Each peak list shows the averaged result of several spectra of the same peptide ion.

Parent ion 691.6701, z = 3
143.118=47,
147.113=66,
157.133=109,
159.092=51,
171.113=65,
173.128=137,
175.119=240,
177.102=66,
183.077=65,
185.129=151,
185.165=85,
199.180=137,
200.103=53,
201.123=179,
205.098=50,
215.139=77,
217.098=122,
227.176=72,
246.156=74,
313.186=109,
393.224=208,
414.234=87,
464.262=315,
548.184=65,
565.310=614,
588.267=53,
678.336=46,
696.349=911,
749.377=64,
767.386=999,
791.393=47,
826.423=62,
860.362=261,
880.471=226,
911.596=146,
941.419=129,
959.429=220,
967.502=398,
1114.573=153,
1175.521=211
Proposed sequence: LAQTN[Deamidated]SEDVFSLAMTAFAR
How sure: very high, 99%
Share of listed intensity explained: 82%
Bond coverage: 14 of 18
Protein: Tail-specific protease (prc, P23865)
Position in protein: 202-220
Taxon: Escherichia coli
Assigned peaks: 175.12 y1 +R; 246.16 y2 +A; 393.22 y3 +F; 464.26 y4 +A; 565.31 y5 +T; 696.35 y6 +M; 767.39 y7 +A; 880.47 y8 +L; 967.50 y9 +S; 1114.57 y10 +F; 185.13 b2 +LA; 313.19 b3 +Q; 414.23 b4 +T; 860.36 b8; 959.43 b9 +V; 678.34 y6-H2O; 749.38 y7-H2O; 941.42 b9-H2O; 1175.52 b11-H2O; 157.13 a2; 173.13 internal SL-CO; 200.10 internal AQ; 201.12 internal SL

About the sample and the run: Species sampled: Escherichia coli. The experiment used HCD for fragmentation.